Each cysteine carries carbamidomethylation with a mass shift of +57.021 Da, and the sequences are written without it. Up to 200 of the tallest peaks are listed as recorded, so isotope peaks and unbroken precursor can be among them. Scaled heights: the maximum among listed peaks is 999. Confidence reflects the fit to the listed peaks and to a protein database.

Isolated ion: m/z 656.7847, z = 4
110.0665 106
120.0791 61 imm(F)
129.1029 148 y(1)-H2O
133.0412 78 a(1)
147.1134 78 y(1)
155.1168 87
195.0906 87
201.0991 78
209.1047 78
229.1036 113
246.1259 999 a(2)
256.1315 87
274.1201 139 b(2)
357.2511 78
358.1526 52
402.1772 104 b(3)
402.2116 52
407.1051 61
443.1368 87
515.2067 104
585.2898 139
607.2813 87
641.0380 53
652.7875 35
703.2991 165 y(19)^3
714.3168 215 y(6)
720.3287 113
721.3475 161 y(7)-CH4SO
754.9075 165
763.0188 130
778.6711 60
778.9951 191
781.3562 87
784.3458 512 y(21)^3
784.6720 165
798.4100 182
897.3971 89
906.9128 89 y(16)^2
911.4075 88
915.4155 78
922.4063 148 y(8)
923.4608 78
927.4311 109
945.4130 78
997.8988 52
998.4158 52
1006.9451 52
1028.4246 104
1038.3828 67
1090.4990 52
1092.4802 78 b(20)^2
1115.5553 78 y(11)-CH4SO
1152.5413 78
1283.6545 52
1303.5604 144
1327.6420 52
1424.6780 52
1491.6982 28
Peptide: CLQDSAHCDKETSLGHAEGSFM(+15.99)K
Assignment confidence: probable
Molecular formula: C106H166N32O40S3
Bonds covered: 8 of 22

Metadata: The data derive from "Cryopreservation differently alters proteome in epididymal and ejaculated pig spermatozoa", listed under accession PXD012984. The sample material stems from Sus scrofa domesticus. Protease for the digest: trypsin. Source instrument: TripleTOF 5600.